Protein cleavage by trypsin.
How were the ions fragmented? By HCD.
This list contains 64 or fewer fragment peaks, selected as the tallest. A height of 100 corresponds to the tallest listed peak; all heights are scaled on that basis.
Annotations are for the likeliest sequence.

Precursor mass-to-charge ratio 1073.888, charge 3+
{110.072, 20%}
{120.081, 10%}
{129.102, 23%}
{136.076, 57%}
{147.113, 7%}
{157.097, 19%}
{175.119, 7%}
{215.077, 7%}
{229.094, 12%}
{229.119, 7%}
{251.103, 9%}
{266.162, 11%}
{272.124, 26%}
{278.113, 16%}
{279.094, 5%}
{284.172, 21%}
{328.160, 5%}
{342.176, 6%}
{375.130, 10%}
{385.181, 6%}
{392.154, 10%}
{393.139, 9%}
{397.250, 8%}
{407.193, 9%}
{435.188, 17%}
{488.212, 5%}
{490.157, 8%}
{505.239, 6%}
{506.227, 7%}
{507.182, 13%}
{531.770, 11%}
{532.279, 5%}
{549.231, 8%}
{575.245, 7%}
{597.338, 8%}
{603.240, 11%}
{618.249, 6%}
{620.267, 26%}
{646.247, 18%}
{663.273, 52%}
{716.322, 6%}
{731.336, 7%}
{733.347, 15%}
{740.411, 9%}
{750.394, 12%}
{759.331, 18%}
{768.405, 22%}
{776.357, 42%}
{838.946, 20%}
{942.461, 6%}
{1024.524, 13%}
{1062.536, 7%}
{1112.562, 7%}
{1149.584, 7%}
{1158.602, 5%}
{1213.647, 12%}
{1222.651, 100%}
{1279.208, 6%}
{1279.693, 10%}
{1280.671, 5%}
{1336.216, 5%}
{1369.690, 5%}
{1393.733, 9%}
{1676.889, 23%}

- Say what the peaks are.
  y1 +K at 147.113, y2 +H at 284.172, y5 +EAI at 597.338, y8 +TED at 942.461, y10 +GL at 1112.562, y13 +GTV at 1369.690, y16 +PPI at 1676.889, y16++ at 838.946, y19++ +FSH at 1024.524, y23++ at 1222.651, y25++ +NI at 1336.216, b1 +(carb)-L at 157.097, b2 +D at 272.124, b3 +Y at 435.188, b4 +N at 549.231, b5 +N at 663.273, b6 +I at 776.357, y2-H2O at 266.162, y23-H2O++ at 1213.647, b5-NH3 at 646.247, b6-NH3 at 759.331, a1 at 129.102, a3 at 407.193, internal-NN at 229.094, internal-YN at 278.113, internal-NNI at 342.176, internal-YNN at 392.154, internal-DYN at 393.139, internal-YNNI at 505.239, internal-DYNN at 507.182, immonium H at 110.072, immonium F at 120.081, immonium Y at 136.076

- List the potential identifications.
  (carb)-LDYNNIPTVVFSHPPIGTVGLTEDEAIHK (prob. 99%)

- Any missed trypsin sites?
  No site was missed.

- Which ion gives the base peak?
  m/z 1222.651: y23++, the last 23 residues (PTVVFSHPPIGTVGLTEDEAIHK), charge 2+.

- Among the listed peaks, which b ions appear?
  b1, b2, b3, b4, b5 and b6.

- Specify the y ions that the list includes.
  y1, y2, y5, y8, y10, y13, y16, y19, y23 and y25.